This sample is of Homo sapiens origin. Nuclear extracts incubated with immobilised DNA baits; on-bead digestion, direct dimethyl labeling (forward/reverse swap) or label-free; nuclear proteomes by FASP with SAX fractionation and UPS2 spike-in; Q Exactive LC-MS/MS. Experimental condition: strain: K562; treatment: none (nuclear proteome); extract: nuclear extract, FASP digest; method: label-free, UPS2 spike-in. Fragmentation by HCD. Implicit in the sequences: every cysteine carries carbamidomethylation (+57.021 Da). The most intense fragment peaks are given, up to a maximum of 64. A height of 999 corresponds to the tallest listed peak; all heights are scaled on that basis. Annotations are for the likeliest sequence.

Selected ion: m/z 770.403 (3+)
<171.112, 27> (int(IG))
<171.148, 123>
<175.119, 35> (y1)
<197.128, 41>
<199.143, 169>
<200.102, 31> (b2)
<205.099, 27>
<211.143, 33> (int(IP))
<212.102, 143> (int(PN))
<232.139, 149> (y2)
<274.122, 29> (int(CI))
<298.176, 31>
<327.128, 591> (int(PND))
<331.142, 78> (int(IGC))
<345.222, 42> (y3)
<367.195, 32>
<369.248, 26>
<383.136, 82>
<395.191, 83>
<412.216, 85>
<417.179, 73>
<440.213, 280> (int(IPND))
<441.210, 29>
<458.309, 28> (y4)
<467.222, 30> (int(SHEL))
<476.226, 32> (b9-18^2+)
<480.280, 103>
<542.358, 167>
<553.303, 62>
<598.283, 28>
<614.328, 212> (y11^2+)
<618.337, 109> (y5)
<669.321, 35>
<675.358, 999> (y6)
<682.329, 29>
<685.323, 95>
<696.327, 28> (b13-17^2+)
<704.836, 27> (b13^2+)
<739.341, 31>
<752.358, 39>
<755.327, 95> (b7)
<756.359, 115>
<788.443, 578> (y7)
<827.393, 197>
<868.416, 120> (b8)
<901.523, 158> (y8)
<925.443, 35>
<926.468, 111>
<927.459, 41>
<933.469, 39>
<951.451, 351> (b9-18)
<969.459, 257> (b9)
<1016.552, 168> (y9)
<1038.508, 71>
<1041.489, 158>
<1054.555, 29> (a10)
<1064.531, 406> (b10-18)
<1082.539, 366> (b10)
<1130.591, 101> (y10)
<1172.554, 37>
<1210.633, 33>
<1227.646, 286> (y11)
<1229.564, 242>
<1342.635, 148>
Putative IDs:
- AQTTSHELTIPNDLIGCIIGR: 99%
Elemental formula: C98H165N29O33S
Organism: Homo sapiens
Measured neutral mass: 2308.187 Da